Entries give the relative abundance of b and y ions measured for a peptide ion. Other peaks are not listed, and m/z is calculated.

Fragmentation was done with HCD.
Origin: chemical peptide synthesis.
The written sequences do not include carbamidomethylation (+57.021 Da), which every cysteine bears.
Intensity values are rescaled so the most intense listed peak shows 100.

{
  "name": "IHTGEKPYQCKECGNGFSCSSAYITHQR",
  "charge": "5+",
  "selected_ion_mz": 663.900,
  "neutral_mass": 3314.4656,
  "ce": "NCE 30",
  "peakList": [[175.119, 8.61, "y1"], [220.622, 9.43, "y3++"], [251.150, 77.00, "b2"], [271.146, 13.84, "y4++"], [303.178, 15.87, "y2"], [327.688, 9.92, "y5++"], [352.198, 10.30, "b3"], [408.193, 1.97, "y10+++"], [409.219, 19.92, "b4"], [437.203, 3.50, "y11+++"], [440.236, 30.64, "y3"], [444.738, 11.43, "y7++"], [488.254, 11.55, "y8++"], [531.770, 16.14, "y9++"], [538.262, 5.15, "b5"], [541.284, 100.00, "y4"], [607.785, 4.32, "b10++"], [611.785, 17.37, "y10++"], [615.598, 5.75, "y16+++"], [620.610, 7.30, "b16+++"], [654.368, 59.28, "y5"], [666.357, 3.68, "b6"], [669.633, 3.20, "b17+++"], [698.644, 7.82, "b18+++"], [701.311, 4.60, "y18+++"], [728.836, 7.45, "y12++"], [751.987, 2.74, "b19+++"], [754.654, 2.86, "y19+++"], [757.346, 15.78, "y13++"], [797.341, 10.80, "y20+++"], [814.368, 5.23, "y14++"], [816.369, 3.27, "b13++"], [817.432, 41.94, "y6"], [833.688, 3.43, "b22+++"], [842.878, 2.86, "y15++"], [884.046, 9.56, "y22+++"], [888.469, 16.69, "y7"], [922.894, 6.99, "y16++"], [930.412, 4.11, "b16++"], [975.501, 9.31, "y8"], [1047.462, 3.05, "b18++"], [1062.533, 7.87, "y9"], [1250.028, 2.89, "b22++"]]
}

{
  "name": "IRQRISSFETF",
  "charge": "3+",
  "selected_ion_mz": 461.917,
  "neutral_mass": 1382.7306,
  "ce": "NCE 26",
  "peakList": [[166.086, 42.29, "y1"], [267.134, 12.21, "y2"], [421.254, 2.28, "b7++"], [494.788, 16.72, "b8++"], [559.309, 100.00, "b9++"], [609.833, 88.72, "b10++"]]
}

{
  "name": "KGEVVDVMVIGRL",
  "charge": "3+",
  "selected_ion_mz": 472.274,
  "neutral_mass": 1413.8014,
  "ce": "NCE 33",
  "peakList": [[132.102, 11.83, "y1"], [186.124, 0.77, "b2"], [229.658, 4.10, "y4++"], [257.155, 0.47, "b5++"], [279.192, 1.92, "y5++"], [288.203, 2.14, "y2"], [314.669, 0.85, "b6++"], [315.166, 2.96, "b3"], [344.712, 0.96, "y6++"], [345.224, 66.89, "y3"], [364.203, 0.82, "b7++"], [414.235, 12.37, "b4"], [458.309, 100.00, "y4"], [513.303, 12.74, "b5"], [557.377, 75.24, "y5"], [628.330, 45.70, "b6"], [688.417, 22.01, "y6"], [727.398, 43.48, "b7"], [787.486, 1.59, "y7"], [858.439, 20.83, "b8"], [902.513, 1.26, "y8"], [957.507, 4.31, "b9"]]
}

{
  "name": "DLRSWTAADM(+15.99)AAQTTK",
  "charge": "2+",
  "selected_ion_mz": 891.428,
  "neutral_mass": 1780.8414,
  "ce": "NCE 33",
  "peakList": [[147.113, 47.12, "y1"], [248.160, 56.69, "y2"], [349.208, 81.64, "y3"], [385.219, 20.83, "b3"], [477.267, 28.44, "y4"], [508.743, 14.59, "b9++"], [548.304, 22.52, "y5"], [582.261, 29.79, "b10++"], [759.378, 29.57, "b6"], [833.914, 51.27, "y15++"], [901.453, 33.96, "b8"], [1016.480, 100.00, "b9"], [1305.589, 31.74, "b12"]]
}

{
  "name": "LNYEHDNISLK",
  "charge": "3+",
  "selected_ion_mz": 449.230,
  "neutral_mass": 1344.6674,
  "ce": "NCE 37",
  "peakList": [[147.113, 100.00, "y1"], [228.134, 22.08, "b2"], [260.197, 35.40, "y2"], [329.153, 0.70, "b5++"], [347.229, 49.83, "y3"], [391.198, 0.94, "b3"], [413.725, 46.14, "y7++"], [460.313, 11.38, "y4"], [478.246, 4.51, "y8++"], [559.777, 5.61, "y9++"], [574.356, 21.73, "y5"], [616.799, 1.80, "y10++"], [689.383, 36.38, "y6"], [772.326, 6.05, "b6"], [826.442, 27.69, "y7"], [886.369, 7.52, "b7"]]
}

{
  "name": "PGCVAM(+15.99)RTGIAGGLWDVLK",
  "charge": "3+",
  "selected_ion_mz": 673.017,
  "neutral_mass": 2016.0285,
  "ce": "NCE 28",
  "peakList": [[147.113, 42.43, "y1"], [155.081, 27.98, "b2"], [260.197, 37.01, "y2"], [315.112, 50.88, "b3"], [359.265, 21.56, "y3"], [394.681, 6.82, "b7++"], [414.181, 19.46, "b4"], [445.205, 6.74, "b8++"], [473.715, 29.30, "b9++"], [474.292, 9.12, "y4"], [479.771, 2.36, "y9++"], [485.218, 7.17, "b5"], [530.257, 54.39, "b10++"], [565.776, 47.92, "b11++"], [594.287, 9.63, "b12++"], [622.797, 10.79, "b13++"], [632.253, 3.10, "b6"], [660.372, 17.35, "y5"], [679.339, 24.69, "b14++"], [693.399, 13.02, "y13++"], [766.916, 16.44, "y14++"], [772.379, 10.82, "b15++"], [773.456, 3.27, "y6"], [802.435, 99.37, "y15++"], [829.893, 100.00, "b16++"], [851.969, 57.03, "y16++"], [879.427, 26.95, "b17++"], [887.499, 51.90, "y8"], [931.984, 53.03, "y17++"], [935.969, 6.62, "b18++"], [946.423, 9.34, "b9"], [958.536, 65.33, "y9"], [960.495, 92.77, "y18++"], [1059.507, 10.25, "b10"], [1071.620, 7.24, "y10"], [1128.641, 3.59, "y11"], [1130.545, 2.93, "b11"], [1229.689, 2.40, "y12"]]
}

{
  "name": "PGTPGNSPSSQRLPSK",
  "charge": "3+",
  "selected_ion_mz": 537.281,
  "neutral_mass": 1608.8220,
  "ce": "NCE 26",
  "peakList": [[147.113, 1.79, "y1"], [155.081, 13.17, "b2"], [234.145, 0.39, "y2"], [256.129, 24.72, "b3"], [331.198, 3.60, "y3"], [408.240, 0.36, "y7++"], [410.203, 0.25, "b5"], [444.282, 0.34, "y4"], [500.283, 5.64, "y9++"], [524.246, 1.05, "b6"], [543.799, 3.07, "y10++"], [583.781, 1.29, "b12++"], [600.383, 0.49, "y5"], [600.820, 3.45, "y11++"], [611.278, 1.12, "b7"], [629.331, 6.32, "y12++"], [640.323, 1.68, "b13++"], [677.857, 100.00, "y13++"], [728.381, 11.66, "y14++"], [732.365, 3.01, "b15++"], [756.892, 21.00, "y15++"], [815.473, 1.23, "y7"], [902.505, 1.38, "y8"], [999.558, 3.44, "y9"], [1086.590, 0.86, "y10"]]
}

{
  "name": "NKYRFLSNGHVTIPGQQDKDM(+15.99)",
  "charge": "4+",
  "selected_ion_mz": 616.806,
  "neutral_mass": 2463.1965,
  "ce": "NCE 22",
  "peakList": [[166.053, 19.68, "y1"], [243.145, 0.53, "b2"], [281.080, 1.85, "y2"], [326.634, 5.20, "y5++"], [390.663, 4.99, "y6++"], [406.544, 0.98, "b10+++"], [409.175, 2.93, "y3"], [411.735, 0.69, "b6++"], [439.567, 3.31, "b11+++"], [467.700, 100.00, "y8++"], [473.249, 22.45, "b12+++"], [510.944, 20.95, "b13+++"], [524.202, 13.59, "y4"], [543.295, 4.24, "b14+++"], [562.302, 6.79, "b15+++"], [562.310, 6.79, "b4"], [604.988, 15.88, "b16+++"], [609.312, 6.71, "b10++"], [647.674, 5.41, "b17+++"], [652.261, 23.90, "y5"], [658.847, 5.79, "b11++"], [709.370, 19.42, "b12++"], [709.378, 19.42, "b5"], [741.360, 1.65, "y19+++"], [765.912, 69.68, "b13++"], [767.057, 3.07, "b20+++"], [780.319, 1.67, "y6"], [837.341, 6.12, "y7"], [842.950, 16.89, "b15++"], [906.979, 6.57, "b16++"], [934.393, 24.23, "y8"], [1047.478, 1.51, "y9"]]
}